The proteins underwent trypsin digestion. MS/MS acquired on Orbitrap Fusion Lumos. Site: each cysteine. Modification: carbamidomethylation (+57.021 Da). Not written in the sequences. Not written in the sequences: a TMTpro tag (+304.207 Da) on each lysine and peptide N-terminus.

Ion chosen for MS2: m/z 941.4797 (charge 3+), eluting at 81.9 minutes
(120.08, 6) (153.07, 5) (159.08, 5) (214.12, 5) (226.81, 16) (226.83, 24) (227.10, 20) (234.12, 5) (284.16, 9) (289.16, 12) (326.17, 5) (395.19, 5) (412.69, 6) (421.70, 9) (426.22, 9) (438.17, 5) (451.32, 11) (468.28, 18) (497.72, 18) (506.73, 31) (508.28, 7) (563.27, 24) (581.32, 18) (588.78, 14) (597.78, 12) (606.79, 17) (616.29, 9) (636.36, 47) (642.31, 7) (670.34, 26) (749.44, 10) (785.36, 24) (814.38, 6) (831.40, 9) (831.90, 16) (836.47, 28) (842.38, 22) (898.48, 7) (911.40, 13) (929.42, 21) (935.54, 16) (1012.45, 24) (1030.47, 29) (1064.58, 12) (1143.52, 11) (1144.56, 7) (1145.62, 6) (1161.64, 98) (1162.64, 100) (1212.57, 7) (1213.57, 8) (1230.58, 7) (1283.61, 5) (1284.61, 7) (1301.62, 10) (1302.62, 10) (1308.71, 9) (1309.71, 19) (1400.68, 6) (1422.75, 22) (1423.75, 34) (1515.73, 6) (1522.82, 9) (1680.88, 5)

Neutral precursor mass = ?
Mass (neutral) 2821.417 Da, computed as (m/z − 1.00728) × 3.

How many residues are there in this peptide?
Residues: 24.

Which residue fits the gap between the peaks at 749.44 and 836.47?
The peaks are 87.03 apart, matching serine (S) with residue mass 87.03.

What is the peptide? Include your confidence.
YSDN(+0.98)GSTLSAVNFPEVSLPLHGGR, 99%

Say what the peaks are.
y3 (289.16); y4 (426.22); y6 (636.36); y7 (749.44); y8 (836.47); y9 (935.54); y10 (1064.58); y11 (1161.64); y11++ (581.32); y12 (1308.71); y13 (1422.75); b1 (468.28); b3 (670.34); b4 (785.36); b5 (842.38); b6 (929.42); b7 (1030.47); b9 (1230.58); b10 (1301.62); b11 (1400.68); b6-H2O (911.40); b7-H2O (1012.45); b9-H2O (1212.57); b10-H2O (1283.61); internal SA (159.08); internal VN (214.12); internal PE (227.10); internal PEV (326.17); imm. F (120.08); y11 13C (1162.64); b9-H2O 13C (1213.57); b10-H2O 13C (1284.61); b10 13C (1302.62); y13 13C (1423.75)

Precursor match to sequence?
Referenced to the computed m/z of 941.4809, the error is -1.2 ppm.

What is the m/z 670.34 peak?
m/z 670.34 is due to b3, that is, the first 3 residues (YSD), charge 1+.

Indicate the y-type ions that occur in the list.
y3, y4, y6, y7, y8, y9, y10, y11, y12 and y13.